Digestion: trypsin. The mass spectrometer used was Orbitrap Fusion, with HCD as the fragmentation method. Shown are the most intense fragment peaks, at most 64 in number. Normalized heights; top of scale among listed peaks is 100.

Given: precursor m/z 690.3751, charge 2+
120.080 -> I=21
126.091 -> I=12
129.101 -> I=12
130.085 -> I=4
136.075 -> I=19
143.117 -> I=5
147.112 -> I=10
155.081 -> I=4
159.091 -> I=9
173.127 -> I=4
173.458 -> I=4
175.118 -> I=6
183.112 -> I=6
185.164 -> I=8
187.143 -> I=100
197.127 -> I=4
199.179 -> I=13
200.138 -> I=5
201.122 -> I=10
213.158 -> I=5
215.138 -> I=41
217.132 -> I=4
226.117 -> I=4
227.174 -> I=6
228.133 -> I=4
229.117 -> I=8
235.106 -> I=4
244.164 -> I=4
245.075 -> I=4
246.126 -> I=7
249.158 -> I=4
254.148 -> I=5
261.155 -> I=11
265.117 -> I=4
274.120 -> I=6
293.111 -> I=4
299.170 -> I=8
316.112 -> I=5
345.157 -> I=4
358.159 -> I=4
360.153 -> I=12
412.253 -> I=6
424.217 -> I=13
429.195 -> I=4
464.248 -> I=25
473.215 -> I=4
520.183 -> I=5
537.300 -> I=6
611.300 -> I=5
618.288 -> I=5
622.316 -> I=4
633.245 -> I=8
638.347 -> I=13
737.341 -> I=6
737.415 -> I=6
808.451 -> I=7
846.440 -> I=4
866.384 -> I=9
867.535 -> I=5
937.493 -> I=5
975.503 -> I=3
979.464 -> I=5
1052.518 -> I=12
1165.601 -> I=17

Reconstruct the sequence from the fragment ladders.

With m/z 690.3751 and charge 2+, the precursor has a neutral mass of 1378.736 Da.

y ladder from the C-terminus, baseline water + proton = 19.018:
y1 147.112: +128.094 = K
y2 261.155: +114.043 = N
y3 424.217: +163.062 = Y
y4 537.300: +113.083 = L/I
y5 638.347: +101.047 = T
y6 737.415: +99.068 = V
y7 808.451: +71.036 = A
y8 937.493: +129.042 = E
y9 1052.518: +115.025 = D
y10 1165.601: +113.083 = L/I
From the final y ion to the whole peptide (MH+): 214.14 = perhaps L/I + T (order unknown)

Putting the steps together: [214.14]LDEAVTLYNK. This is not a full sequence. L = Leu or Ile.

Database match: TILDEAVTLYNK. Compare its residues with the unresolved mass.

TI accounts for the 214.14 gap (calc. 214.132).
Calculated mass 1378.734 Da; observed 1378.736 Da.

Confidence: high, 99%
Marked peaks: 129.101 -> y1-H2O, 130.085 -> y1-NH3, 136.075 -> Imm-Y, 147.112 -> y1, 173.127 -> VT-CO internal, 183.112 -> VT-H2O internal, 187.143 -> a2, 197.127 -> b2-H2O, 199.179 -> IL-CO internal, 201.122 -> VT internal, 215.138 -> b2, 227.174 -> IL internal, 229.117 -> LD internal, 245.075 -> DE internal, 261.155 -> y2, 316.112 -> DEA internal, 358.159 -> LDE internal, 424.217 -> y3, 429.195 -> LDEA internal, 537.300 -> y4, 638.347 -> y5, 737.415 -> y6, 808.451 -> y7, 937.493 -> y8, 1052.518 -> y9, 1165.601 -> y10